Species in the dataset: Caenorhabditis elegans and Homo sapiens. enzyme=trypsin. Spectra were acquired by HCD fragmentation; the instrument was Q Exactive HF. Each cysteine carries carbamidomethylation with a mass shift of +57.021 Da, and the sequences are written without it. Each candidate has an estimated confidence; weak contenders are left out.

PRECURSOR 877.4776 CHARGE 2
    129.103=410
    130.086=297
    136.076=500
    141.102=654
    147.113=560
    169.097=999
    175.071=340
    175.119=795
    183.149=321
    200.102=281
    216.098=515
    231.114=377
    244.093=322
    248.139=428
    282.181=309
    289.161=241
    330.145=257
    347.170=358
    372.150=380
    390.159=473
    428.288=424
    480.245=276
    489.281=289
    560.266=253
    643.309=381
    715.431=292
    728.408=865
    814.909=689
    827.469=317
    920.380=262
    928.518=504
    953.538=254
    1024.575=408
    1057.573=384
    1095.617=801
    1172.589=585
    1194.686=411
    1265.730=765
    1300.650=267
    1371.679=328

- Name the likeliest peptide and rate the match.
  1. SSSQVAVAATHSLSPALK (confidence 99%)

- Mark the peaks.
  147.113 y1 | 428.288 y4 | 715.431 y7 | 953.538 y9 | 1024.575 y10 | 1095.617 y11 | 1194.686 y12 | 1265.730 y13 | 175.071 b2 | 390.159 b4 | 560.266 b6 | 129.103 y1-H2O | 130.086 y1-NH3 | 244.093 b3-H2O | 372.150 b4-H2O | 282.181 internal PAL

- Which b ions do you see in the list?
  b2, b4 and b6.